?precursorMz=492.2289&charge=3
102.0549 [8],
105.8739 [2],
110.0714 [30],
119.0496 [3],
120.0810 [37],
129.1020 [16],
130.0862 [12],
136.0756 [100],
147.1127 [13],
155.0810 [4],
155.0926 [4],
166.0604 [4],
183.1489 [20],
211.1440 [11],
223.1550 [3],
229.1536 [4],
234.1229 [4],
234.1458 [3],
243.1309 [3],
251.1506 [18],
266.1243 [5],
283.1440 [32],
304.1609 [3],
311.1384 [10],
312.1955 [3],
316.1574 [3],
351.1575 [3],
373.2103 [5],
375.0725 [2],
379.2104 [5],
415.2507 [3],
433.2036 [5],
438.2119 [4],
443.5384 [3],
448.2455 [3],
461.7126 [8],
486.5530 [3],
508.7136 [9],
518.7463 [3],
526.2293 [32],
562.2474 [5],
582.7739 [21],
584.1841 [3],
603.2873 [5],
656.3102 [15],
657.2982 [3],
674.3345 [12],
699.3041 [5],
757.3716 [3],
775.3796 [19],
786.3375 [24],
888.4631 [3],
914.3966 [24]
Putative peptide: YFLHQSHEERE - 0.99
Calculated mass: 1473.6637 Da | Matched intensity: 67% | Species: Homo sapiens | Measured neutral mass: 1473.665 Da | Residues whose order the peaks leave open: R10-E11
Peak assignments: 102.0549 = immonium E, 110.0714 = immonium H, 120.0810 = immonium F, 136.0756 = immonium Y, 223.1550 = LH-CO internal, 251.1506 = LH internal, 266.1243 = HQ internal, 283.1440 = a2, 304.1609 = y2, 311.1384 = b2, 351.1575 = y8^3, 379.2104 = LHQ internal, 433.2036 = y3, 486.5530 = prec-NH3^3, 526.2293 = y8^2, 562.2474 = y4, 582.7739 = y9^2, 656.3102 = y10^2, 699.3041 = y5, 786.3375 = y6, 914.3966 = y7

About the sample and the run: The sample comes from Homo sapiens. Recorded for this sample: method: Q Exactive, LC-MS/MS. Ions fragmented via HCD.